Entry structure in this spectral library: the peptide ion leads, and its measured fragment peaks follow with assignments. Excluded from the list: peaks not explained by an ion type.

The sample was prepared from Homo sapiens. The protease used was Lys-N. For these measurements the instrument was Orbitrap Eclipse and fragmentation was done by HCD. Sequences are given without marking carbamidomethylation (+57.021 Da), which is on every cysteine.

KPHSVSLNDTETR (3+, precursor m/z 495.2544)
```text
173.128 ... 21 [int SL-CO]
175.118 ... 19 [y1]
201.123 ... 8 [int SL]
225.097 ... 17 [int HS]
226.154 ... 22 [b2]
235.117 ... 15 [int PH]
276.167 ... 51 [y2]
309.672 ... 11 [b6-H2O++]
318.676 ... 23 [b6++]
366.213 ... 11 [b7-H2O++]
375.218 ... 11 [b7++]
387.199 ... 8 [y3-H2O]
405.209 ... 50 [y3]
432.238 ... 12 [b8++]
450.245 ... 11 [b4]
506.256 ... 78 [y4]
508.254 ... 11 [int PHSVS]
531.303 ... 10 [b5-H2O]
549.311 ... 18 [b5]
618.333 ... 30 [b6-H2O]
621.282 ... 91 [y5]
636.344 ... 59 [b6]
717.319 ... 10 [y6-H2O]
718.298 ... 42 [y6-NH3]
731.425 ... 9 [b7-H2O]
735.325 ... 100 [y6]
749.429 ... 24 [b7]
831.388 ... 9 [y7-NH3]
848.414 ... 10 [y7]
918.420 ... 11 [y8-NH3]
935.433 ... 14 [y8]
```
Confidence: almost certain